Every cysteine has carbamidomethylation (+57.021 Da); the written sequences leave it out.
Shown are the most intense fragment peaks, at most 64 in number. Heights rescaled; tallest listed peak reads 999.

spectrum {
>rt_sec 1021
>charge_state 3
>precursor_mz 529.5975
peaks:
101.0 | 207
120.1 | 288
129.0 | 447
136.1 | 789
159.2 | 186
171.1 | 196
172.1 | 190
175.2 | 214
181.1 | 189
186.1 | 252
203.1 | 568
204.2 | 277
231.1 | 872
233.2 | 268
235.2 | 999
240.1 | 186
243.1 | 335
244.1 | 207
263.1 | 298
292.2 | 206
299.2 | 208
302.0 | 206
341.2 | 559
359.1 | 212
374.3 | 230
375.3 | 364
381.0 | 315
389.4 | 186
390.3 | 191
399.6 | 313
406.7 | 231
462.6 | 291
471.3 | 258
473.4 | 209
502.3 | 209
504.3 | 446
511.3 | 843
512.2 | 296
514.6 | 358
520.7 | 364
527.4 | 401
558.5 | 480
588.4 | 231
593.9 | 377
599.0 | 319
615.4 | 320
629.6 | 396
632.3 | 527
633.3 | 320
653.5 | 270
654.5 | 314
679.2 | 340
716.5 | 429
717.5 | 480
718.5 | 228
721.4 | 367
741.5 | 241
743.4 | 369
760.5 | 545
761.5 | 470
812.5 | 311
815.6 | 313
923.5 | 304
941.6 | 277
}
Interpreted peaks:
y(1) 175.2
y(3) 390.3
y(4) 527.4
y(6) 741.5
y(7) 812.5
y(7)++ 406.7
y(8) 941.6
y(8)++ 471.3
y(10)++ 558.5
y(11)++ 593.9
y(12)++ 629.6
y(13)++ 679.2
y(14)++ 743.4
b(2) 231.1
a(2) 203.1
Proposed peptides:
1. TEVAASSEATLHQSR, probability 99%
Modifications: none
Chemical formula: C64H107N21O26
Theoretical neutral mass: 1585.7696 Da
Mass error: +0.7 ppm
Matched intensity: 25%
Bond coverage: 11 of 14
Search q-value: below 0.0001
Taxon: Toxoplasma gondii

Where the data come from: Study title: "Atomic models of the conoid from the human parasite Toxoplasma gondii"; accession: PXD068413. Organism of origin: Toxoplasma gondii. Cleavage enzyme: trypsin. Acquisition instrument: Orbitrap Eclipse. Fragments were measured at unit resolution, so match them within 0.5 m/z.